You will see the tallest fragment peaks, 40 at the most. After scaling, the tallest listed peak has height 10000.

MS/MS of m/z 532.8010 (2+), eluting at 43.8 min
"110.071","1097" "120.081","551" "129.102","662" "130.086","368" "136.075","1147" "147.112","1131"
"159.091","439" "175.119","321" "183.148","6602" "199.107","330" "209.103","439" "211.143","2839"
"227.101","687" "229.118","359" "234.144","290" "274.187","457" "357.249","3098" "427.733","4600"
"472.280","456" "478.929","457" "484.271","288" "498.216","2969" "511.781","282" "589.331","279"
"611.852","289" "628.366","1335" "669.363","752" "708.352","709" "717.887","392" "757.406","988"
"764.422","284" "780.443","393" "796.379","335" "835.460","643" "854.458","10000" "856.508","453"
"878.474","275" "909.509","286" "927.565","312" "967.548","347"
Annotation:
147.112: y1
357.249: y3
472.280: y4
628.366: y6
757.406: y7
854.458: y8
427.733: y8++
967.548: y9
484.271: y9++
211.143: b2
708.352: b7
129.102: y1-H2O
130.086: y1-NH3
183.148: a2
199.107: PE-CO internal
227.101: PE internal
498.216: PEGVD internal
Possible peptides:
1) PLPEGVDPLK (prob. 0.99)
Formula: C49H81N11O15 | Explained intensity: 78% | Bond coverage: 7 of 9 | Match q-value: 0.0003 | From protein: Supervillin (SVIL, O95425) | Neutral mass: 1063.587 Da

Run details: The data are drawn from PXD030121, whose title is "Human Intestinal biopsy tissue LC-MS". This sample is of Homo sapiens origin. Protease for the digest: trypsin. Acquisition details: instrument Orbitrap Exploris 480, fragmentation HCD.